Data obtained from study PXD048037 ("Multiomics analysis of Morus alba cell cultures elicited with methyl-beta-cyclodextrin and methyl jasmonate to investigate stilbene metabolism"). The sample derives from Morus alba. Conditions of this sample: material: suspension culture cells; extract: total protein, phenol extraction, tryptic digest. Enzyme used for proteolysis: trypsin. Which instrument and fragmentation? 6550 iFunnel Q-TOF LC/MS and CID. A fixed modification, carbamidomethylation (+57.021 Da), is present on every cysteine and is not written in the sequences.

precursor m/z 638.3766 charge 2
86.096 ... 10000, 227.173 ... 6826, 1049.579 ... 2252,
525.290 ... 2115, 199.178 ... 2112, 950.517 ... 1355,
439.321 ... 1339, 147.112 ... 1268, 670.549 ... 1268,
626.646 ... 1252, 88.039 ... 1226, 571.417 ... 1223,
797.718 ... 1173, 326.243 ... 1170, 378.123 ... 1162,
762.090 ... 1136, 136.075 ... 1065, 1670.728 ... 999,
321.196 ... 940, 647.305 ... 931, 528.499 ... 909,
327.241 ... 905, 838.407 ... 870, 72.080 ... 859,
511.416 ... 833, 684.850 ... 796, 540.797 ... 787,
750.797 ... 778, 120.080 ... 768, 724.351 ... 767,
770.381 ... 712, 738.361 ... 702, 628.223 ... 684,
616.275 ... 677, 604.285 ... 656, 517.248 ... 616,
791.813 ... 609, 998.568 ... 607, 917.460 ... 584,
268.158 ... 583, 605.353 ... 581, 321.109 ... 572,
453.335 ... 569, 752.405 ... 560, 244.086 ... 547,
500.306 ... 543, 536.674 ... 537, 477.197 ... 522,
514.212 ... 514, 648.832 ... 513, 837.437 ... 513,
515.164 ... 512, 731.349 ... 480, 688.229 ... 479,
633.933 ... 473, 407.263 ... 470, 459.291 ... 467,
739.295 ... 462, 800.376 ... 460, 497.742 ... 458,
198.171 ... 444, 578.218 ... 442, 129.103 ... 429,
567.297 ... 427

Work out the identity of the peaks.
ion	m/z
y(1) +K	147.11
y(6)	724.35
y(7) +L	837.44
y(8) +L	950.52
y(9) +V	1049.58
y(9)++	525.29
b(2) +IL	227.17
b(3) +V	326.24
b(4) +L	439.32
y(1)-H2O	129.10
b(9)-H2O	998.57
a(2)	199.18
Imm-V	72.08
Imm-L/I	86.10
Imm-D	88.04
Imm-F	120.08

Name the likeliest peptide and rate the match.
ILVLLDDFSIK - 90%

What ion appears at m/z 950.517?
You are looking at y(8) at m/z 950.517, which corresponds to the last 8 residues (LLDDFSIK), charge 1+.

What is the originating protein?
Dolichyl-diphosphooligosaccharide--protein glycosyltransferase 48 kDa subunit (L484_014630, W9QYI1, Morus notabilis), residues 31 to 41.